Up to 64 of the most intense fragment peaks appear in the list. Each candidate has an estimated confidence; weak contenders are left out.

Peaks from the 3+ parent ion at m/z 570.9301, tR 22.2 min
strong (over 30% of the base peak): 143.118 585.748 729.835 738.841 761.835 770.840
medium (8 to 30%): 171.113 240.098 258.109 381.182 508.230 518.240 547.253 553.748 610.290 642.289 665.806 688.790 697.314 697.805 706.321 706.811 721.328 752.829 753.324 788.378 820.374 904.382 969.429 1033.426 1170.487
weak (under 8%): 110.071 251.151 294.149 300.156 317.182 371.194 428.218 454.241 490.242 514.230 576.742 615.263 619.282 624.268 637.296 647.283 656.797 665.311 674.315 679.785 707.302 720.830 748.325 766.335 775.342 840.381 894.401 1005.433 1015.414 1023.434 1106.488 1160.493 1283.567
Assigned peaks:
- 294.149: y2 +M[+15.9949]K
- 381.182: y3 +S
- 518.240: y4 +H
- 647.283: y5 +E
- 775.342: y6 +Q
- 904.382: y7 +E
- 1033.426: y8 +E
- 1170.487: y9 +H
- 585.748: y9++
- 1283.567: y10 +L
- 642.289: y10++
- 706.321: y11++ +Q
- 770.840: y12++ +E
- 514.230: y12+++
- 820.374: y13++ +V
- 547.253: y13+++
- 171.113: b2 +AV
- 300.156: b3 +E
- 428.218: b4 +Q
- 665.806: b11++
- 317.182: y3-CH4SO
- 454.241: y4-CH4SO
- 840.381: y7-CH4SO
- 969.429: y8-CH4SO
- 1015.414: y8-H2O
- 1106.488: y9-CH4SO
- 553.748: y9-CH4SO++
- 576.742: y9-H2O++
- 610.290: y10-CH4SO++
- 674.315: y11-CH4SO++
- 697.314: y11-H2O++
- 697.805: y11-NH3++
- 738.841: y12-CH4SO++
- 761.835: y12-H2O++
- 788.378: y13-CH4SO++
- 656.797: b11-H2O++
- 143.118: a2
- 240.098: int(EQ-H2O)
- 251.151: int(LH)
- 258.109: int(EQ)
- 371.194: int(EQL)
- 110.071: H immonium
Likeliest peptide: AVEQLHEEQEHSM[+15.9949]K (high)
Theoretical neutral mass: 1709.7679 Da; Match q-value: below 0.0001; Protein: Paramyosin (unc-15, P10567); Protein's organism: Caenorhabditis elegans

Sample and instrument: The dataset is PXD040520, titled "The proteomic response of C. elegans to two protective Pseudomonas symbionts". Taxonomy: Caenorhabditis elegans. The study asks how two protective Pseudomonas isolates from the natural C. elegans microbiota change the host proteome. Wild-type worms were raised on peptone-free medium plates with lawns of P. lurida MYb11, P. fluorescens MYb115 or the control E. coli OP50, and were harvested as young adults, with four biological replicates per diet. Conditions of this sample: material: whole body; genotype: wild type; treatment: Escherichia coli OP50 (control); time: 12 h post L4 (young adult); medium: peptone-free medium plates. The protease here was trypsin. The fragmentation method was HCD, and the measurements were made on Orbitrap Fusion Lumos.